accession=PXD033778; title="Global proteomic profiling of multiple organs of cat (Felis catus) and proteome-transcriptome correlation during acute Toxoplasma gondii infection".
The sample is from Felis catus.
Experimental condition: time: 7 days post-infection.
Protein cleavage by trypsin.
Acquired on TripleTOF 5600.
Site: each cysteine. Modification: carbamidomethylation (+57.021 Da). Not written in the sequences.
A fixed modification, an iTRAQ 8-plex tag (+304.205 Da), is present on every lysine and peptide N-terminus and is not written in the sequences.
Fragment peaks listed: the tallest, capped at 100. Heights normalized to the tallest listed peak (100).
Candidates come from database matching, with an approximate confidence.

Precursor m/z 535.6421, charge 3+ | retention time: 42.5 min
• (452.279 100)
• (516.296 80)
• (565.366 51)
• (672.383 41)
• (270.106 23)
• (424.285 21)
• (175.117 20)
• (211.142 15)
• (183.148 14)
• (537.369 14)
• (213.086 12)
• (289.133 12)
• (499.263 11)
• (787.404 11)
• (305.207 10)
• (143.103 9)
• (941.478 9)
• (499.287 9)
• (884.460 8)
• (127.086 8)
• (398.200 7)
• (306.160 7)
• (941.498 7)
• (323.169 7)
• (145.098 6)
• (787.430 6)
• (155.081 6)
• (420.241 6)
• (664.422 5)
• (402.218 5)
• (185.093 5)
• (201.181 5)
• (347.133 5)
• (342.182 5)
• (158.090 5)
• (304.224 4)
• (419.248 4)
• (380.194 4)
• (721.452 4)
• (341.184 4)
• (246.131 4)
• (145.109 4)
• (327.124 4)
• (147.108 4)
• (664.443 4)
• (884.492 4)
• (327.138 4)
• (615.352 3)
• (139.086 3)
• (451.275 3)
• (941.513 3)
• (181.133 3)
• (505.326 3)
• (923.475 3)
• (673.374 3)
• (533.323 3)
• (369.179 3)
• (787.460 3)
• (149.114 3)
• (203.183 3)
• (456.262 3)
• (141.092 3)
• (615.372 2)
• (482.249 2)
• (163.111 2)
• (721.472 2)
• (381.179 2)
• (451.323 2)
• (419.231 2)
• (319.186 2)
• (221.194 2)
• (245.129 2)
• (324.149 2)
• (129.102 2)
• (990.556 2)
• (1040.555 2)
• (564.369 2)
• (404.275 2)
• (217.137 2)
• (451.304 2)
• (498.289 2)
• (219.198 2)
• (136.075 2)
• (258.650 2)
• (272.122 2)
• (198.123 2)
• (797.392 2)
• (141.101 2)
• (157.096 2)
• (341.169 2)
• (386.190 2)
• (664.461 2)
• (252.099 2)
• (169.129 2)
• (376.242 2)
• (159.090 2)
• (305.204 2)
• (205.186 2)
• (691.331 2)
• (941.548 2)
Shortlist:
1) FLVGPDGVPLMR [99%]
Elemental formula: C67[13C]7H121N18[15N]O18S
Theoretical neutral mass: 1603.9063 Da
Backbone bonds with an ion: 11 of 11
Source protein: Glutathione peroxidase (GPX3, A0ABI7YDU6)
Position in protein: 185-196
Protein's organism: Felis catus
Observed mass: 1603.904 Da
Order not shown by the fragments: none
Annotated peaks: internal GP-28 = 127.086, internal VG-28 = 129.102, internal GP = 155.081, internal VG = 157.096, y1-17 = 158.090, y1 = 175.117, internal PL-28 = 183.148, internal PD-28 = 185.093, internal PL = 211.142, internal PD = 213.086, y4^2+ = 258.650, internal GPD = 270.106, internal DGV = 272.122, y2-17 = 289.133, y2 = 306.160, internal PLM = 342.182, internal VGPD = 369.179, y3-17 = 402.218, y3 = 419.248, a1 = 424.285, b1 = 452.279, y4-17 = 499.263, y4 = 516.296, a2 = 537.369, b2 = 565.366, y5 = 615.372, b3 = 664.443, y6 = 672.383, b4 = 721.452, y7 = 787.404, y8 = 884.460, y9-18 = 923.475, y9 = 941.478, b7 = 990.556, y10 = 1040.555